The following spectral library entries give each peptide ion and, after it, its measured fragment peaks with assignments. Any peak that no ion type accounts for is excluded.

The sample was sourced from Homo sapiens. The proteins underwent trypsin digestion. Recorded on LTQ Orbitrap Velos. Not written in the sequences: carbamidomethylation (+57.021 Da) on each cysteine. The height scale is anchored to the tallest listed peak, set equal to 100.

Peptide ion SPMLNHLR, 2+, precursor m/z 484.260
- 70.066 ... 100 <immonium P>
- 86.097 ... 52 <immonium L/I>
- 104.053 ... 52 <immonium M>
- 110.072 ... 20 <immonium H>
- 157.097 ... 48 <a2>
- 175.119 ... 45 <y1>
- 185.092 ... 29 <b2>
- 201.105 ... 22 <int(PM-28)>
- 229.101 ... 13 <int(PM)>
- 251.151 ... 5 <int(HL)>
- 252.109 ... 9 <int(NH)>
- 288.203 ... 12 <y2>
- 298.121 ... 11 <b3-18>
- 316.131 ... 4 <b3>
- 365.192 ... 5 <int(LNH)>
- 408.234 ... 6 <y3-17>
- 425.261 ... 13 <y3>
- 440.745 ... 11 <y7^2>
- 478.273 ... 4 <int(LNHL)>
- 522.279 ... 5 <y4-17>
- 539.305 ... 33 <y4>
- 635.359 ... 4 <y5-17>
- 652.391 ... 36 <y5>
- 766.402 ... 4 <y6-17>
- 783.425 ... 37 <y6>
Assignment confidence: very strong, 99%

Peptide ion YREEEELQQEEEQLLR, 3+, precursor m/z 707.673
- 158.092 ... 10 <y1-17>
- 175.119 ... 63 <y1>
- 231.098 ... 6 <int(EE-28)>
- 240.098 ... 9 <int(QE-18)>
- 241.082 ... 22 <int(EE-18)>
- 242.150 ... 6 <int(LQ)>
- 258.108 ... 5 <int(QE)>
- 259.092 ... 8 <int(EE)>
- 271.175 ... 6 <y2-17>
- 288.204 ... 10 <y2>
- 303.146 ... 8 <b2-17>
- 401.286 ... 11 <y3>
- 529.348 ... 22 <y4>
- 578.263 ... 9 <b4>
- 658.393 ... 20 <y5>
- 787.431 ... 38 <y6>
- 836.339 ... 100 <b6>
- 898.475 ... 8 <y7-18>
- 916.483 ... 29 <y7>
- 921.437 ... 21 <a7>
- 949.442 ... 21 <b7>
- 1027.509 ... 8 <y8-17>
- 1028.503 ... 9 <y8-17 isotope>
- 1044.544 ... 20 <y8>
- 1049.496 ... 9 <a8>
- 1077.494 ... 9 <b8>
- 1155.584 ... 10 <y9-17>
Assignment confidence: very strong, 99%